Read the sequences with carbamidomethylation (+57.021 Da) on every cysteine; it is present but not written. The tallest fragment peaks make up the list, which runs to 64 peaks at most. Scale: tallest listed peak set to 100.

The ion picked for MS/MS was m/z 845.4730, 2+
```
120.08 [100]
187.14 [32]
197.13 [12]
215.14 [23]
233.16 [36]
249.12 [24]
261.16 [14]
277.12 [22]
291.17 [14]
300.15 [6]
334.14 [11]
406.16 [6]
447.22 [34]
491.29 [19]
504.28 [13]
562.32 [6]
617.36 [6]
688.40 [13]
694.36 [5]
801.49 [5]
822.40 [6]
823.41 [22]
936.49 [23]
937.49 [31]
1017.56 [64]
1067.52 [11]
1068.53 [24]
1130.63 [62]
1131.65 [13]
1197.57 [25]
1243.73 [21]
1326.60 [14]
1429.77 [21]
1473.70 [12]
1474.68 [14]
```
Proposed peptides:
1. LFGEILSELALGNSVK 0.99
Chemical formula: C77H128N18O24; Calculated mass: 1688.9349 Da; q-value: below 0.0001; Protein: Excisionase domain protein (PP_4151, Q88FE6); Species: Pseudomonas putida; Observed mass: 1688.931 Da; Stretches of unproven order: L1-F2, G3-E4, S7-E8, G12-K16
Peak identities: 120.08 is F immonium, 233.16 is a2, 261.16 is b2, 300.15 is internal-GEI, 334.14 is internal-FGE, 447.22 is b4, 504.28 is y5, 617.36 is y6, 688.40 is y7, 801.49 is y8, 1017.56 is y10, 1130.63 is y11, 1243.73 is y12, 1429.77 is y14

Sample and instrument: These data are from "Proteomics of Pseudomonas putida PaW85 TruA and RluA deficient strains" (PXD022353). Biological source: Pseudomonas putida KT2440. The protein sample was treated with trypsin for digestion. Instrument of acquisition: LTQ Orbitrap XL.